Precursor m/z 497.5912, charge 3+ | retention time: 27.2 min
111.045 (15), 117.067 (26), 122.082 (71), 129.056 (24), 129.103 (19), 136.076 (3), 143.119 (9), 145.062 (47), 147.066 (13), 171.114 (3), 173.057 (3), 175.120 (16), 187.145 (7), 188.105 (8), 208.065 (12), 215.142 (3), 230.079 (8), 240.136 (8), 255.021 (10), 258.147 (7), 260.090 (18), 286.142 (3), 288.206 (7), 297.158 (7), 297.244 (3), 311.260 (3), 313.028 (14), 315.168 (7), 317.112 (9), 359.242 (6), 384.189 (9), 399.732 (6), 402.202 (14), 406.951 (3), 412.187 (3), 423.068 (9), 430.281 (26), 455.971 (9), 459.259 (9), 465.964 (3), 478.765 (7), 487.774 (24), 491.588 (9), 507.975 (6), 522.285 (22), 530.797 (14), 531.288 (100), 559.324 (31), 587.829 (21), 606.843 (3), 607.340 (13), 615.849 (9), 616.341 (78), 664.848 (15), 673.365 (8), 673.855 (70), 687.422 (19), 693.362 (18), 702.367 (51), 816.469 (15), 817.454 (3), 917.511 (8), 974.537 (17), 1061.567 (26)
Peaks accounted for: {"a2": 117.07, "internal GL-CO": 143.12, "b2": 145.06, "internal GL": 171.11, "internal GD": 173.06, "y1": 175.12, "internal GDG": 230.08, "internal Q(+0.98)K": 258.15, "b3": 260.09, "internal DGL": 286.14, "y2": 288.21, "internal GLSG": 315.17, "b4": 317.11, "y3": 359.24, "y7-H2O++": 399.73, "b5-H2O": 412.19, "y4": 430.28, "y8++": 459.26, "y9-H2O++": 478.77, "y9++": 487.77, "p-H2O+++": 491.59, "y10-H2O++": 522.29, "y10++": 531.29, "y5": 559.32, "y11++": 587.83, "y12-H2O++": 607.34, "y12++": 616.34, "y13-H2O++": 664.85, "y13++": 673.86, "y6": 687.42, "y14-H2O++": 693.36, "y14++": 702.37, "y7": 816.47, "y8": 917.51, "y9": 974.54, "y10": 1061.57}
Suggested sequence: SGDGLSGTQ(+0.98)KEAALR (0.99)
Modifications: deamidation on Q9; Explained intensity: 71%; Taxon: Homo sapiens; Order not fixed by the main ion series: none

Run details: Taxonomy: Homo sapiens. Protein cleavage by trypsin. Fragmentation type: HCD.